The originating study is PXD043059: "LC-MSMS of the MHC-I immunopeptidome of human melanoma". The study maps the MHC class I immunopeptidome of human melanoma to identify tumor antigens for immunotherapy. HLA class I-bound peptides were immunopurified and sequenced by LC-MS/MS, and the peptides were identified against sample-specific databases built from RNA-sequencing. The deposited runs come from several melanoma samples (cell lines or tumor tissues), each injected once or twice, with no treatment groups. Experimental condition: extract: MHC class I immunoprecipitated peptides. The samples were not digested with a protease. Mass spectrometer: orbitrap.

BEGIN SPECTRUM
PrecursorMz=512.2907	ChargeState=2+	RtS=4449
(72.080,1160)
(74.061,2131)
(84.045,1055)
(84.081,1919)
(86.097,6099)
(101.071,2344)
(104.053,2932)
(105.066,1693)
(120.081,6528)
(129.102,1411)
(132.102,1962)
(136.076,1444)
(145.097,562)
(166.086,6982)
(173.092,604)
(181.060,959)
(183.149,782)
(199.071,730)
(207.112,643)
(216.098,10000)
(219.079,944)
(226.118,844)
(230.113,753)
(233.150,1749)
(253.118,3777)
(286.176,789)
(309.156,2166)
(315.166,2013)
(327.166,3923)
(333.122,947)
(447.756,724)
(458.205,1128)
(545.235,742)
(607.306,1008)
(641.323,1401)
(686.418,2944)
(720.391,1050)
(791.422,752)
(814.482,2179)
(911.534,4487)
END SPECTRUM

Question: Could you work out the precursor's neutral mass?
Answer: 1022.567 Da, obtained as 2 × (m/z − 1.00728).

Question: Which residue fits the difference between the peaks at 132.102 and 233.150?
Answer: Difference 101.048, in line with threonine (T) (residue mass 101.048).

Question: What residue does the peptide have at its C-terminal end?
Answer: Leucine or isoleucine (L/I).

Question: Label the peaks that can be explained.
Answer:
132.102	y1 +L
233.150	y2 +T
607.306	b5
720.391	b6 +I
791.422	b7 +A
286.176	y3-H2O
72.080	immonium V
74.061	immonium T
84.045	immonium E-H2O
84.081	immonium K-NH3
86.097	immonium L/I
136.076	immonium Y

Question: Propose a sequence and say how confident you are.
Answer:
- KYESVIATL 0.90
- VGYSLSLATL 0.10
Different peptides fit this precursor.

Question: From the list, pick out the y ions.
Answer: y1 and y2.

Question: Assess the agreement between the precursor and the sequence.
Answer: The calculated m/z comes out at 512.2897, for an error of +2.0 ppm.

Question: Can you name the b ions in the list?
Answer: b5, b6 and b7.